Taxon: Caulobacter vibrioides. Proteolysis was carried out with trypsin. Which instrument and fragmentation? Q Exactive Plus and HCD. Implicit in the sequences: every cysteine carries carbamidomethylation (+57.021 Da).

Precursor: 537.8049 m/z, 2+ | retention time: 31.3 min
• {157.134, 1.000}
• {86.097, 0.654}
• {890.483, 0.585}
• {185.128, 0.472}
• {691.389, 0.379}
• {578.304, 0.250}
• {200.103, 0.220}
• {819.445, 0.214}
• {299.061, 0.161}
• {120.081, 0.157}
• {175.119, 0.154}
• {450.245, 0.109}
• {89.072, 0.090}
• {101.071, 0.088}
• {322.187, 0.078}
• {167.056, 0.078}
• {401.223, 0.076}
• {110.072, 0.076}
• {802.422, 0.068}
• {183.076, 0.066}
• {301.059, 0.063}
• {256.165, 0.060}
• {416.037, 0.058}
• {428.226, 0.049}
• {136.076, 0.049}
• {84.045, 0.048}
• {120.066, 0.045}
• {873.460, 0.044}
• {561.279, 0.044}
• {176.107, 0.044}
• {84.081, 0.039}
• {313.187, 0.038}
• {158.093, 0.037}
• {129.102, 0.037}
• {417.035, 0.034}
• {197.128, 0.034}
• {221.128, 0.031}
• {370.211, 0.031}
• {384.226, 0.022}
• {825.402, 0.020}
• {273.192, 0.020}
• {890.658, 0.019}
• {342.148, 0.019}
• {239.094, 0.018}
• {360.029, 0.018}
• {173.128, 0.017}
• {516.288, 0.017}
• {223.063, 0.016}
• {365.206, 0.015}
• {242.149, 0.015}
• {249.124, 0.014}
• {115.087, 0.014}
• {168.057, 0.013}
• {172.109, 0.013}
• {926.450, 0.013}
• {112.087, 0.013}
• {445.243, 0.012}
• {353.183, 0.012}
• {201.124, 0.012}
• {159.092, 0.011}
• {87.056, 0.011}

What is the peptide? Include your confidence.
AIAQLQQFR
Assignment confidence: 99%

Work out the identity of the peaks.
immonium Q-NH3 = 84.05, immonium L/I = 86.10, immonium Q = 101.07, immonium R-NH3 = 112.09, immonium F = 120.08, a2 = 157.13, y1-NH3 = 158.09, internal AQ-CO = 172.11, y1 = 175.12, b2 = 185.13, internal AQ = 200.10, internal QL = 242.15, b3 = 256.17, internal IAQ = 313.19, y2 = 322.19, internal QLQ = 370.21, b4 = 384.23, y3 = 450.25, y4-NH3 = 561.28, y4 = 578.30, y5 = 691.39, y6-NH3 = 802.42, y6 = 819.45, y7-NH3 = 873.46, y7 = 890.48

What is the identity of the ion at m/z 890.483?
That peak, m/z 890.483, is y7: the last 7 residues (AQLQQFR), charge 1+.